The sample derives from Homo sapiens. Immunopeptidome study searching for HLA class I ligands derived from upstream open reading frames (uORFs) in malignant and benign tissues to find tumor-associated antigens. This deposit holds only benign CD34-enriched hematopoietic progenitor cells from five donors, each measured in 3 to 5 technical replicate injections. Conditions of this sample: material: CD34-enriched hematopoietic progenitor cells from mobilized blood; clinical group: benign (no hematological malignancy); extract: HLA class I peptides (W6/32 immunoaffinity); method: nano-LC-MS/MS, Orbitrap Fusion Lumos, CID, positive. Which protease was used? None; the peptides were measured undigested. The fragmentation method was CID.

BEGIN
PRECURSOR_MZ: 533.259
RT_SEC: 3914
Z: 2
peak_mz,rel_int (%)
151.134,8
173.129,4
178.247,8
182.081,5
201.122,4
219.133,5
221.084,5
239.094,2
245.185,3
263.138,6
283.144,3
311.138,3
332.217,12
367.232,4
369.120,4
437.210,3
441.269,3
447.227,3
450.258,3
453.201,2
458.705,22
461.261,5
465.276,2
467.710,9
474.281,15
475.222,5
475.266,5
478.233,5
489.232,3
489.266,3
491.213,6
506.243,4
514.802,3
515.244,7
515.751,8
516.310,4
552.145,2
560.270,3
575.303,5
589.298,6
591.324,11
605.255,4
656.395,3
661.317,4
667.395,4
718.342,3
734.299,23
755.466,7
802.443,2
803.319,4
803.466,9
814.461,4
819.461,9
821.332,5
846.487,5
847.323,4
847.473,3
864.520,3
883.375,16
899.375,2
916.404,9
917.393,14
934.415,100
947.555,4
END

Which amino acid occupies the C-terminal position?
L/I = leucine or isoleucine.

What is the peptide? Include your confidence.
  VFDENESLL (99%)

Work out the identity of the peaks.
245.185	y2
332.217	y3
461.261	y4
575.303	y5
491.213	b4
605.255	b5
734.299	b6
821.332	b7
934.415	b8
803.319	b7-H2O
916.404	b8-H2O
917.393	b8-NH3
173.129	internal SL-CO
201.122	internal SL

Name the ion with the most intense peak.
That peak, m/z 934.415, is b8: the first 8 residues (VFDENESL), charge 1+.